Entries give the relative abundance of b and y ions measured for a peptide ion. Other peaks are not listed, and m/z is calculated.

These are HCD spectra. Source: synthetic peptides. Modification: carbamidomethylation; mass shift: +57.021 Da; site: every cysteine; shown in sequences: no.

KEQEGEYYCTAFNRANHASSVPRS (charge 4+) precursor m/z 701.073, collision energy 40
106.050: 32 <y1>
258.145: 89 <b2>
262.151: 33 <y2>
359.204: 480 <y3>
386.203: 122 <b3>
420.720: 53 <y8^2>
458.272: 189 <y4>
514.222: 56 <b8^2>
515.246: 86 <b4>
545.304: 478 <y5>
572.267: 118 <b5>
591.310: 67 <y11^2>
592.285: 48 <y16^3>
632.336: 999 <y6>
648.332: 195 <y12^2>
701.310: 386 <b6>
703.373: 613 <y7>
721.866: 433 <y13^2>
757.385: 573 <y14^2>
807.908: 508 <y15^2>
840.432: 129 <y8>
864.373: 427 <b7>
887.924: 556 <y16^2>
954.475: 111 <y9>
969.455: 210 <y17^2>
981.426: 93 <b16^2>
1025.512: 149 <y10>
1027.437: 129 <b8>
1050.987: 58 <y18^2>
1208.540: 35 <y21^2>

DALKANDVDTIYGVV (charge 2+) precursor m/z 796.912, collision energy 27
118.086: 108 <y1>
217.155: 328 <y2>
274.176: 120 <y3>
437.239: 347 <y4>
471.730: 122 <b9^2>
499.287: 109 <b5>
522.254: 711 <b10^2>
578.796: 625 <b11^2>
613.330: 95 <b6>
660.328: 152 <b12^2>
688.838: 503 <b13^2>
728.357: 198 <b7>
827.426: 329 <b8>
942.453: 273 <b9>
1043.500: 925 <b10>
1156.584: 999 <b11>
1319.648: 186 <b12>
1376.669: 577 <b13>

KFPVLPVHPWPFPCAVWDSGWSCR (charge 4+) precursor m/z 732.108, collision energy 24
175.119: 65 <y1>
276.171: 61 <b2>
335.150: 53 <y2>
376.661: 37 <y6^2>
422.182: 235 <y3>
527.214: 311 <y8^2>
576.748: 53 <y9^2>
591.981: 82 <b15^3>
608.261: 166 <y4>
625.004: 45 <b16^3>
665.282: 293 <y5>
687.031: 111 <b17^3>
723.408: 560 <b12^2>
725.373: 30 <b18^3>
740.808: 35 <y12^2>
752.314: 415 <y6>
773.391: 25 <b20^3>
851.950: 186 <b14^2>
864.428: 40 <b22^3>
867.341: 585 <y7>
887.469: 921 <b15^2>
937.003: 999 <b16^2>
1053.421: 576 <y8>
1152.489: 57 <y9>
1159.583: 82 <b20^2>
1201.688: 32 <b10>

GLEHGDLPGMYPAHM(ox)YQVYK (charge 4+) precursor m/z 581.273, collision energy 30
147.113: 394 <y1>
171.113: 163 <b2>
219.111: 37 <b4^2>
300.155: 45 <b3>
310.176: 208 <y2>
437.214: 57 <b4>
438.714: 82 <b9^2>
492.734: 110 <y7^2>
494.236: 45 <b5>
528.253: 58 <y8^2>
534.248: 916 <y13^3>
576.779: 463 <y9^2>
609.263: 586 <b6>
658.311: 235 <y10^2>
700.366: 117 <y5>
722.347: 999 <b7>
723.831: 158 <y11^2>
752.342: 603 <y12^2>
800.868: 437 <y13^2>
847.402: 82 <y6>
876.421: 175 <b9>
1007.461: 59 <b10>
1152.551: 68 <y9>

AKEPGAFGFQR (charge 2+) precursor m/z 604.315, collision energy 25
175.119: 14 <y1>
200.139: 286 <b2>
303.178: 9 <y2>
327.672: 2 <y5^2>
329.182: 442 <b3>
391.701: 3 <y7^2>
426.235: 4 <b4>
440.227: 119 <y8^2>
450.246: 9 <y3>
483.256: 4 <b5>
504.749: 59 <y9^2>
507.267: 75 <y4>
554.293: 19 <b6>
568.796: 43 <y10^2>
654.336: 76 <y5>
701.362: 15 <b7>
725.373: 19 <y6>
782.394: 36 <y7>
879.447: 999 <y8>
1008.490: 258 <y9>
1033.510: 7 <b10>

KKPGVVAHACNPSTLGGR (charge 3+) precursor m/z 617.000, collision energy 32
129.102: 549 <b2^2>
175.119: 47 <y1>
232.140: 24 <y2>
257.197: 164 <b2>
289.162: 44 <y3>
344.193: 29 <y7^2>
402.246: 19 <y4>
503.294: 34 <y5>
581.811: 26 <b11^2>
585.278: 86 <y11^2>
590.326: 24 <y6>
620.796: 65 <y12^2>
670.330: 70 <y13^2>
673.854: 10 <b13^2>
680.445: 12 <b7>
687.378: 165 <y7>
719.865: 23 <y14^2>
748.375: 79 <y15^2>
796.902: 999 <y16^2>
801.421: 82 <y8>
860.949: 58 <y17^2>
961.452: 115 <y9>
1032.489: 142 <y10>
1169.548: 94 <y11>
1240.585: 69 <y12>
1339.654: 15 <y13>

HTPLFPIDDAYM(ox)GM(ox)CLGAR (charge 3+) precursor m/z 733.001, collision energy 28
175.119: 307 <y1>
239.114: 438 <b2>
246.156: 48 <y2>
303.178: 346 <y3>
347.190: 240 <b6^2>
416.262: 80 <y4>
449.251: 63 <b4>
464.196: 252 <y8^2>
518.759: 153 <b9^2>
545.728: 283 <y9^2>
554.277: 84 <b10^2>
576.292: 228 <y5>
596.319: 695 <b5>
723.328: 50 <y6>
780.349: 999 <y7>
801.341: 59 <y14^2>
927.385: 476 <y8>
1036.510: 202 <b9>
1090.448: 201 <y9>
1107.547: 592 <b10>
1270.610: 157 <b11>
1391.539: 85 <y12>